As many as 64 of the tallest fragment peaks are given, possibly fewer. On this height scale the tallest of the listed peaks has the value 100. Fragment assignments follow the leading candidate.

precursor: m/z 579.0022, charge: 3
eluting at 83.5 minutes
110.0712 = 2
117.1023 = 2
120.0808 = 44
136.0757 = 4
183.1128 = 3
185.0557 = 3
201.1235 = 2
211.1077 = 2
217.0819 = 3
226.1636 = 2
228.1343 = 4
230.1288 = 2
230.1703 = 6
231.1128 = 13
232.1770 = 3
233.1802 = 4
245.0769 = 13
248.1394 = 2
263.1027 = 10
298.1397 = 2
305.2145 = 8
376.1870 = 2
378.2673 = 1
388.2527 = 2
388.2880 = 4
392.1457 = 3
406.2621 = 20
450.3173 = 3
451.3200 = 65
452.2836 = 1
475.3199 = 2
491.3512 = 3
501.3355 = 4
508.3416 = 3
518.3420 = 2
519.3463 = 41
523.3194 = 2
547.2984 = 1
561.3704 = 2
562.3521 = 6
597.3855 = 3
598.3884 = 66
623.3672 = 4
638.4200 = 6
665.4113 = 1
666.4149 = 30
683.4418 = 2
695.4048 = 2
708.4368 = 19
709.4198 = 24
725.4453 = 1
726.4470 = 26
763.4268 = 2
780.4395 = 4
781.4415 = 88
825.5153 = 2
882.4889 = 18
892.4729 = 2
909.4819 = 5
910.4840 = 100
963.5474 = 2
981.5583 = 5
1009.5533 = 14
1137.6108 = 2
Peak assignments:
ion	m/z
y1	451.32
y1++	226.16
y2	598.39
y3	726.45
y4	825.52
b1	406.26
b2	519.35
b3	666.41
b4	781.44
b5	910.48
b6	1009.55
b7	1137.61
y3-H2O	708.44
y3-NH3	709.42
b2-H2O	501.34
b4-H2O	763.43
b5-H2O	892.47
a1	378.27
a2	491.35
a3	638.42
a5	882.49
a6	981.56
int DE-CO	217.08
int VQ	228.13
int DE	245.08
int FD	263.10
int LFD	376.19
int FDE	392.15
imm F	120.08
intact tag	305.21
Ranking:
  (tmtpro)-TLFDEVQFK(tmtpro) (confidence 99%)
Formula: C69[13C]14H129N13[15N]4O22 | Precursor error: -0.1 ppm | Explained intensity: 86% | Bonds covered: 8 of 8 | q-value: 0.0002 | Measured neutral mass: 1733.985 Da

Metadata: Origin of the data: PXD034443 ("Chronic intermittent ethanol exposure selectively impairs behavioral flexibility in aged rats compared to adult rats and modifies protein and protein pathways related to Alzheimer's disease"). Sampled organism(s): Rattus norvegicus. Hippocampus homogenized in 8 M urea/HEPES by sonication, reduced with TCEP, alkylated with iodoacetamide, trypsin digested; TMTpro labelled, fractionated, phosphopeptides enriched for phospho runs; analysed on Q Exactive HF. Sample conditions: material: hippocampus; time: aged (70 weeks old at start); tmt mix: ethanol gavage and water gavage rats; fraction: 8. Peptides were produced with trypsin as the protease. Acquisition was done on Q Exactive HF.